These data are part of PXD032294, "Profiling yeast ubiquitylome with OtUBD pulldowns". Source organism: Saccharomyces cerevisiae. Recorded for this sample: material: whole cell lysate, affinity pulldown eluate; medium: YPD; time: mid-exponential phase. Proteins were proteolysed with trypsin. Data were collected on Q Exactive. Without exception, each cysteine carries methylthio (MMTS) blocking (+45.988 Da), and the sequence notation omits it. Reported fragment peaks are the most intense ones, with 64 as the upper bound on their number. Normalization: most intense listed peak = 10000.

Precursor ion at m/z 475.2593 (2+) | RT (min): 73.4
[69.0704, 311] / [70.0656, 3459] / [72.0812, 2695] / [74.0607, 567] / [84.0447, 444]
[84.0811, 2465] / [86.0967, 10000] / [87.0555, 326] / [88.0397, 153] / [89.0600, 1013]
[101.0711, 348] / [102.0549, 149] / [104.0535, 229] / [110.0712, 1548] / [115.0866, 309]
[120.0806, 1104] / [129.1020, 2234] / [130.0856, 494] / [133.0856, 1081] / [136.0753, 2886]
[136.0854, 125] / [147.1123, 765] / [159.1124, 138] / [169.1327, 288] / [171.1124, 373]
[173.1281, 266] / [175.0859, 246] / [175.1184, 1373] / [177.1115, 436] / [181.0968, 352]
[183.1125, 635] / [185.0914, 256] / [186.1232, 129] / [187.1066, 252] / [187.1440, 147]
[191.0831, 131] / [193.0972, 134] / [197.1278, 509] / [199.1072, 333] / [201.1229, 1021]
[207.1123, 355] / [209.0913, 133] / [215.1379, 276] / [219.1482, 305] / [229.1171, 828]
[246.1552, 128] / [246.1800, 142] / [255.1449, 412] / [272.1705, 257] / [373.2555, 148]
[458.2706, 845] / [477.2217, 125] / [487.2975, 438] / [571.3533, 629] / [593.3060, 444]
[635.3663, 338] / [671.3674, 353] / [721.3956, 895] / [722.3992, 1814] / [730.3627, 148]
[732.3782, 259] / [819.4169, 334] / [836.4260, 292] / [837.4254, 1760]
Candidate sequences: {"IDSFNVVR": "high, 99%"}
Mods: none
Molecular formula: C42H68N12O13
Theoretical neutral mass: 948.5029 Da
Mass error: +1.2 ppm
Explained intensity: 38%
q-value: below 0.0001
Precursor neutral mass: 948.504 Da
Stretches of unproven order: S3-F4
Marked peaks:
[69.0704, 311] unassigned / [70.0656, 3459] unassigned / [72.0812, 2695] immonium V / [74.0607, 567] unassigned / [84.0447, 444] unassigned
[84.0811, 2465] unassigned / [86.0967, 10000] immonium L/I / [87.0555, 326] immonium N / [88.0397, 153] immonium D / [89.0600, 1013] unassigned
[101.0711, 348] unassigned / [102.0549, 149] unassigned / [104.0535, 229] unassigned / [110.0712, 1548] unassigned / [115.0866, 309] unassigned
[120.0806, 1104] immonium F / [129.1020, 2234] unassigned / [130.0856, 494] unassigned / [133.0856, 1081] unassigned / [136.0753, 2886] unassigned
[136.0854, 125] unassigned / [147.1123, 765] unassigned / [159.1124, 138] unassigned / [169.1327, 288] unassigned / [171.1124, 373] unassigned
[173.1281, 266] unassigned / [175.0859, 246] unassigned / [175.1184, 1373] y1 / [177.1115, 436] unassigned / [181.0968, 352] unassigned
[183.1125, 635] unassigned / [185.0914, 256] unassigned / [186.1232, 129] unassigned / [187.1066, 252] unassigned / [187.1440, 147] unassigned
[191.0831, 131] unassigned / [193.0972, 134] unassigned / [197.1278, 509] unassigned / [199.1072, 333] unassigned / [201.1229, 1021] a2
[207.1123, 355] unassigned / [209.0913, 133] unassigned / [215.1379, 276] unassigned / [219.1482, 305] unassigned / [229.1171, 828] b2
[246.1552, 128] unassigned / [246.1800, 142] unassigned / [255.1449, 412] unassigned / [272.1705, 257] unassigned / [373.2555, 148] y3
[458.2706, 845] unassigned / [477.2217, 125] unassigned / [487.2975, 438] y4 / [571.3533, 629] unassigned / [593.3060, 444] unassigned
[635.3663, 338] unassigned / [671.3674, 353] unassigned / [721.3956, 895] y6 / [722.3992, 1814] unassigned / [730.3627, 148] unassigned
[732.3782, 259] unassigned / [819.4169, 334] unassigned / [836.4260, 292] y7 / [837.4254, 1760] unassigned